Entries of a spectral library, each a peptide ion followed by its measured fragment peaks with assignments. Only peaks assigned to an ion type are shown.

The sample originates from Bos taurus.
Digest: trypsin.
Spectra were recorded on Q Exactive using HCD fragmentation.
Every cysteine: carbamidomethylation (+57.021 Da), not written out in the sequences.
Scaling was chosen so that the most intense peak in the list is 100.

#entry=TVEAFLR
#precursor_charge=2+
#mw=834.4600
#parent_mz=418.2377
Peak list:
173.092;11 "EA-CO internal"
173.128;100 "a2"
175.119;34 "y1"
183.076;7 "EA-H2O internal"
183.113;5 "b2-H2O"
201.087;9 "EA internal"
201.123;31 "b2"
271.177;7 "y2-NH3"
288.203;19 "y2"
383.192;8 "b4-H2O"
435.272;33 "y3"
506.309;22 "y4"
617.346;10 "y5-H2O"
635.352;100 "y5"
734.424;5 "y6"
$$$$
Match confidence: near certain

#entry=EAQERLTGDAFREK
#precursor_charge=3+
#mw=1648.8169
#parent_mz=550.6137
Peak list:
147.113;61 "y1"
173.091;46 "a2"
183.075;35 "b2-H2O"
201.086;21 "b2"
258.143;25 "y2-H2O"
311.133;31 "b3-H2O"
325.683;54 "y5++"
411.703;24 "y7++"
544.608;100 "precursor-H2O+++"
579.325;19 "y4"
596.271;35 "b5-H2O"
650.355;35 "y5"
661.335;46 "y11++"
725.376;55 "y12++"
760.897;17 "y13++"
822.398;47 "y7"
982.446;22 "b9-H2O"
$$$$
Match confidence: near certain

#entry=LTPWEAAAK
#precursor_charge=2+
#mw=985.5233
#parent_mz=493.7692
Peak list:
147.112;20 "y1"
187.144;100 "a2"
201.123;13 "y2-NH3"
215.139;38 "b2"
338.182;11 "y6++"
386.703;63 "y7++"
489.263;7 "y5"
675.348;15 "y6"
840.410;12 "b8"
$$$$
Match confidence: very likely